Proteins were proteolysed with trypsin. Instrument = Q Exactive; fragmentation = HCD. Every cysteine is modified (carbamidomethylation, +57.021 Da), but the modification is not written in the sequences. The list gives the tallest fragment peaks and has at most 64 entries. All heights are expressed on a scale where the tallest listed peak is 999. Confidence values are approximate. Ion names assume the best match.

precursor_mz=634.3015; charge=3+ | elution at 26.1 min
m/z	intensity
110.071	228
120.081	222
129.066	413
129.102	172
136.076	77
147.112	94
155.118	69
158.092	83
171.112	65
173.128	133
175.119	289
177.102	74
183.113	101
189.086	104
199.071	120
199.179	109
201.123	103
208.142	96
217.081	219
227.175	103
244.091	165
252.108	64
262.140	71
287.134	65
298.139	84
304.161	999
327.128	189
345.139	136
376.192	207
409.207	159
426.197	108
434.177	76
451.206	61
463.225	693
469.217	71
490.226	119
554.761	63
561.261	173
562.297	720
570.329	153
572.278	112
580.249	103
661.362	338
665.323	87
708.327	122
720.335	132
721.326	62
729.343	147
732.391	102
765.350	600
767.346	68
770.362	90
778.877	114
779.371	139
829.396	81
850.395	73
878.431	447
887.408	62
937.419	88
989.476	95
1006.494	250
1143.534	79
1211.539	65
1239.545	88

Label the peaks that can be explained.
y(1) (175.119), y(2) (304.161), y(4) (490.226), y(5) (561.261), y(6) (708.327), y(7) (765.350), y(8) (878.431), y(9) (1006.494), y(10)^2+ (572.278), y(13)^2+ (729.343), y(14)^2+ (778.877), y(15)^2+ (829.396), b(2) (129.066), b(3) (244.091), b(4) (345.139), y(1)-17 (158.092), y(2)-17 (287.134), y(9)-17 (989.476), y(13)-18^2+ (720.335), y(14)-17^2+ (770.362), b(4)-18 (327.128), b(5)-18 (426.197), int. LG (171.112), int. TV-28 (173.128), int. TV-18 (183.113), int. DT-28 (189.086), int. DT-18 (199.071), int. TV (201.123), int. DT (217.081), int. NH (252.108), int. ANHQ (451.206), H immonium (110.071), F immonium (120.081)

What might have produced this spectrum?
- GADTVEANHQLGFAADER: high, 99%

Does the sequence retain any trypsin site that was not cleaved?
The peptide contains none.

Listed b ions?
b2, b3 and b4.

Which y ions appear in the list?
y1, y2, y4, y5, y6, y7, y8, y9, y10, y13, y14 and y15.